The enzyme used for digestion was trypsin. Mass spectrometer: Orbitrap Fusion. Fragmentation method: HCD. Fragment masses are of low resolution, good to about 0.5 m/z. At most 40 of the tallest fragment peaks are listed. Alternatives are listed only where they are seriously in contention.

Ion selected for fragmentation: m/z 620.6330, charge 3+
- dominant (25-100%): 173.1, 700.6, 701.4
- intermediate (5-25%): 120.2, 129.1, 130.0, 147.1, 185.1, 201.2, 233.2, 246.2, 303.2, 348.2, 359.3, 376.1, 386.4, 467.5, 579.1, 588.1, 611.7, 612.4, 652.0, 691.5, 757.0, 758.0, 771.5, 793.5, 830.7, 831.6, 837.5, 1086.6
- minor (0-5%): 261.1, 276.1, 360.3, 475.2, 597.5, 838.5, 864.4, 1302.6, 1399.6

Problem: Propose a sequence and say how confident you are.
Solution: SLFIPSESSYDRCVEK, 0.99

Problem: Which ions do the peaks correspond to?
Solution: [(700.6, "y12²⁺"), (173.1, "a2"), (129.1, "y1-H2O"), (201.2, "b2"), (830.7, "y14²⁺"), (348.2, "b3"), (147.1, "y1"), (757.0, "y13²⁺"), (467.5, "y12³⁺"), (652.0, "y11²⁺"), (691.5, "y12-H2O²⁺"), (120.2, "immonium F"), (1086.6, "y9"), (1302.6, "y11"), (1399.6, "y12"), (276.1, "y2")]